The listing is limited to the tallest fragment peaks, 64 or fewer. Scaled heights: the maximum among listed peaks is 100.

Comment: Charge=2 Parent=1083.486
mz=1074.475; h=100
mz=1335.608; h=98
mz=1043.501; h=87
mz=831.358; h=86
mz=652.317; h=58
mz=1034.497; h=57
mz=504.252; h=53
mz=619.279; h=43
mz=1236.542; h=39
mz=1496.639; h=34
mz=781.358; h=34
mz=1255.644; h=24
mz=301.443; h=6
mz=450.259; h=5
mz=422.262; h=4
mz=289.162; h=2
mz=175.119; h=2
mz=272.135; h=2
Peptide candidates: {"[TMT6plex]-GYSDEIY[Phospho]VVPDDSQNR": "near certain, 99%"}
Modifications: a TMT 6/10/11-plex tag on the N-terminus and phosphorylation on Y7
Monoisotopic mass: 2164.9517 Da
Explained intensity: 84%
Backbone bonds with an ion: 9 of 15
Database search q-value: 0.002
Source protein: Rho GTPase-activating protein 5 (ARHGAP5, Q13017)
Protein positions: 1103-1118
Organism: Homo sapiens
Neutral mass: 2164.957 Da
Order not shown by the fragments: G1-Y2, S3-D4, I6-V8, P10-D11, S13-Q14
Marked peaks:
  175.119 y1
  272.135 y2-NH3
  289.162 y2
  422.262 a2
  450.259 b2
  504.252 y4
  619.279 y5
  652.317 b4
  781.358 b5
  831.358 y7
  1034.497 precursor-H3PO4++
  1074.475 precursor-H2O++
  1236.542 b8
  1335.608 b9
  1496.639 y12-H2O

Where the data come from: organism=Homo sapiens. Sample details: material: KRAS G12C lung cancer cell lines; genotype: KRAS G12C; extract: phosphotyrosine peptide enrichment (anti-pY-1000 and IMAC). The protein sample was treated with trypsin for digestion. The instrument used was Q Exactive.